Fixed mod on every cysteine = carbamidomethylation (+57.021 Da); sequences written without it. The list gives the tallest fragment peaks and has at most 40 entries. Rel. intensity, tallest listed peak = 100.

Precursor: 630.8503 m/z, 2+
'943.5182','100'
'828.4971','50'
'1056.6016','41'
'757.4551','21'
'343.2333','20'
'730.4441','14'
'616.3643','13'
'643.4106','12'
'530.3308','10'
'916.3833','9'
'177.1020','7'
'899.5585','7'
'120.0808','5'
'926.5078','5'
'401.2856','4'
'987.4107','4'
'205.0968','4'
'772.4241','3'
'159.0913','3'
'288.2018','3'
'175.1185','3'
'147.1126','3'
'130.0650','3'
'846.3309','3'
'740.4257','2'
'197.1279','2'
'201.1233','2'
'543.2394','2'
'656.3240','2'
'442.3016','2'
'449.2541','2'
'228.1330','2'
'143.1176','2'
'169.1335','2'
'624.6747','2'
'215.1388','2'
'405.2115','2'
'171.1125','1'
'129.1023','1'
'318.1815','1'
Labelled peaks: y1 at 175.1185 | y2 at 288.2018 | y3 at 401.2856 | y4 at 530.3308 | y5 at 643.4106 | y6 at 757.4551 | y7 at 828.4971 | y8 at 943.5182 | y9 at 1056.6016 | b2 at 205.0968 | b3 at 318.1815 | y6-17 at 740.4257 | a2 at 177.1020 | internal NL at 228.1330 | immonium F at 120.0808
Ranked matches:
#1 GFLDANLELLR (99%)
Mods: none | Formula: C57H93N15O17 | Matched intensity: 71% | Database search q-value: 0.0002 | Measured neutral mass: 1259.686 Da | Order not fixed by the main ion series: G1-F2

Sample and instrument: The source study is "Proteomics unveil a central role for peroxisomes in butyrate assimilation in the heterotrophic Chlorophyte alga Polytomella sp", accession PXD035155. This sample is of Polytomella sp. SAG 198.80 origin. The sample: strain: SAG 198.80; material: cells; medium: HBP medium with butyrate (1 gC/L); time: exponential growth phase. Proteolysis was carried out with trypsin. The instrument used was Q Exactive HF.